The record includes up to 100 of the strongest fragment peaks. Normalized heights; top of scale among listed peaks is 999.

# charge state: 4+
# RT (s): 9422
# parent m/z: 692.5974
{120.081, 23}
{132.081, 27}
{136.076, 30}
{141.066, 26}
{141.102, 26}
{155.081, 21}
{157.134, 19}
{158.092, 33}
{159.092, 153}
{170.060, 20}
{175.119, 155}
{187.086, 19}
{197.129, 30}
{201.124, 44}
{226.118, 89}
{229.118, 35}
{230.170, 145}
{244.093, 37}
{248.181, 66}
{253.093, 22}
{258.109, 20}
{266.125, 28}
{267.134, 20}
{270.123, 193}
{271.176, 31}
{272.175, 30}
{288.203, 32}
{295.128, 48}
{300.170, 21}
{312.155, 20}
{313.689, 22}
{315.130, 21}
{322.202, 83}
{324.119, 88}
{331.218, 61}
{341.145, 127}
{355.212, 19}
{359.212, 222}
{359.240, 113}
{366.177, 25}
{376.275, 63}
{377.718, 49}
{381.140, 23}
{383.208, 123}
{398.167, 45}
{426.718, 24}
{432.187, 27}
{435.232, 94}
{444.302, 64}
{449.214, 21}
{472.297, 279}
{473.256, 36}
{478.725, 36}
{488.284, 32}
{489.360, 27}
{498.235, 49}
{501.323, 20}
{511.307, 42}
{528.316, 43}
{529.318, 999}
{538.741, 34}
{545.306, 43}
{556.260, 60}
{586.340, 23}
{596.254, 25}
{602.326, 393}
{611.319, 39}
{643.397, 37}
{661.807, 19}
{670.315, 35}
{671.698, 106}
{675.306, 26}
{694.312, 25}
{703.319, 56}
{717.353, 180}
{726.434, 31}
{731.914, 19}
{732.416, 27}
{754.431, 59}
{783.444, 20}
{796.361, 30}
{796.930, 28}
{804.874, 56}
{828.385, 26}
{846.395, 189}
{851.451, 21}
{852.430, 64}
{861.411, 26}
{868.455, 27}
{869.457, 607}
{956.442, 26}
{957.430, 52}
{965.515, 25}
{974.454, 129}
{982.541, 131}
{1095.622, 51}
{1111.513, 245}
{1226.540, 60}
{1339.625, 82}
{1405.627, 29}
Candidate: (+229.16)-ELGPQDLLWM(+15.99)LDHQEDGGEALR
Confidence: 99%
Theoretical neutral mass: 2766.3486 Da; Share of listed intensity explained: 73%; Cleavages seen: 19 of 21; Species: Homo sapiens; Order not shown by the fragments: P4-Q5, W9-M10
Labelled peaks: y1 (175.12), y2 (288.20), y3 (359.24), y4 (488.28), y5 (545.31), y6 (602.33), y7 (717.35), y8 (846.40), y9 (974.45), y10 (1111.51), y10++ (556.26), y11 (1226.54), y12 (1339.63), y12++ (670.32), b1 (359.21), b2 (472.30), b3 (529.32), b5 (754.43), b6 (869.46), b7 (982.54), b8 (1095.62), y1-NH3 (158.09), y2-NH3 (271.18), y8-H2O (828.39), y9-H2O (956.44), y9-NH3 (957.43), y9-H2O++ (478.73), y12-NH3++ (661.81), b3-H2O (511.31), b6-H2O (851.45), b6-NH3 (852.43), b7-NH3 (965.52), a1 (331.22), a2 (444.30), a3 (501.32), a5 (726.43), internal GP (155.08), internal DL-CO (201.12), internal PQ (226.12), internal DL (229.12), internal QD (244.09), internal DH (253.09), internal QE (258.11), internal HQ (266.13), internal LW-CO (272.18), internal LW (300.17), internal GGEA (315.13), internal PQD (341.15), internal LDH (366.18), internal GPQD (398.17), imm(W) (159.09), intact tag (230.17)

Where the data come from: The sample was sourced from Homo sapiens. Conditions of this sample: material: lung tissue; clinical group: never-smoker lung adenocarcinoma without EGFR or ALK alteration; extract: tryptic peptides, high-pH reversed-phase fraction, global proteome; fraction: 7. Proteolytic enzyme: trypsin. Fragmentation was carried out by HCD, with Q Exactive as the instrument.